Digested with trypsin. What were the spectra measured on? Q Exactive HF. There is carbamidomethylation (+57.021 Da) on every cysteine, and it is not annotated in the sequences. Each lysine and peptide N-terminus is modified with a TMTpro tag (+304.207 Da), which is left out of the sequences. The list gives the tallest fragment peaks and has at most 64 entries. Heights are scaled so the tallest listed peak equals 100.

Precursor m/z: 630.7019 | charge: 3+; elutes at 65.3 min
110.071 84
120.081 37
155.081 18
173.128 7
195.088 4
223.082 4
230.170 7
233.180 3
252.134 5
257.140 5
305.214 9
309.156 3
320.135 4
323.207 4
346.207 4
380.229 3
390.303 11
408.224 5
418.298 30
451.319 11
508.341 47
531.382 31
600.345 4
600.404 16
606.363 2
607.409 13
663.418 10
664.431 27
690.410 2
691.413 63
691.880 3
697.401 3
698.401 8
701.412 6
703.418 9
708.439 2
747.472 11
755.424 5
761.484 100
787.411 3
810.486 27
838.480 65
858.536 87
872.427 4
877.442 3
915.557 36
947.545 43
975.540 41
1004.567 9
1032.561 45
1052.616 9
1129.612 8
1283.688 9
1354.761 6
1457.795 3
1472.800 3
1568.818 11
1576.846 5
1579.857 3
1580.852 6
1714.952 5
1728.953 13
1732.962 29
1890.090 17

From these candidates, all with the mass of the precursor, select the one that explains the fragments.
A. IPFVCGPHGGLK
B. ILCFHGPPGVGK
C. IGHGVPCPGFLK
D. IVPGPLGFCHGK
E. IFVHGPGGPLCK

Choice B, ILCFHGPPGVGK. Matched b and y fragment ions: 5 for A, 19 for B, 3 for C, 6 for D and 4 for E.

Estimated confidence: 99%
Peak assignments: [(451.32, "y1"), (508.34, "y2"), (607.41, "y3"), (664.43, "y4"), (761.48, "y5"), (858.54, "y6"), (915.56, "y7"), (1052.62, "y8"), (600.35, "y9^2"), (1472.80, "y11"), (418.30, "b1"), (531.38, "b2"), (691.41, "b3"), (838.48, "b4"), (975.54, "b5"), (1032.56, "b6"), (1129.61, "b7"), (1283.69, "b9"), (691.88, "b10^2"), (390.30, "a1"), (663.42, "a3"), (810.49, "a4"), (947.55, "a5"), (1004.57, "a6"), (1890.09, "parent"), (155.08, "int. GP"), (195.09, "int. HG"), (252.13, "int. GPP"), (309.16, "int. GPPG"), (408.22, "int. PPGVG"), (110.07, "Imm-H"), (120.08, "Imm-F"), (305.21, "tag ion")]